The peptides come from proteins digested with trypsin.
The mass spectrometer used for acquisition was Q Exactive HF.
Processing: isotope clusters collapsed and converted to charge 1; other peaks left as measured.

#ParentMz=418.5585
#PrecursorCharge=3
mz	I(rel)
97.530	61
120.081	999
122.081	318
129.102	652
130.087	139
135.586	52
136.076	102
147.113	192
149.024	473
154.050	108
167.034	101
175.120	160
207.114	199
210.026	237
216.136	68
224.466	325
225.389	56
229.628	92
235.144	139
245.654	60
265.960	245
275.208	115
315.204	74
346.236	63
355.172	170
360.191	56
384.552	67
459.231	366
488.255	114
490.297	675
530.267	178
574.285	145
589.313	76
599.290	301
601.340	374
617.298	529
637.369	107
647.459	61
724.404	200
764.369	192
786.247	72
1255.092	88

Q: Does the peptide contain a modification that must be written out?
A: No reportable modification.

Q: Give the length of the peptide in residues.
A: Length: 12 residues.

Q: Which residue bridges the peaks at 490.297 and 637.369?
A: The residue mass of phenylalanine (F) is 147.068, which matches the gap of 147.072.

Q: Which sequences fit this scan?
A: SRNTASFAGSKK
Reliability: 99%
Alternative assignments: none

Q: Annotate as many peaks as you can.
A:
120.081  imm F
490.297  y(5)
129.102  y(1)-H2O
617.298  b(6)
459.231  b(4)
599.290  b(6)-H2O
724.404  y(7)
764.369  b(7)
147.113  y(1)
530.267  b(5)
130.087  y(1)-NH3
275.208  y(2)
637.369  y(6)
216.136  int. SK
245.654  y(5)²⁺

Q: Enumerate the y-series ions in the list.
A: y1, y2, y5, y6 and y7.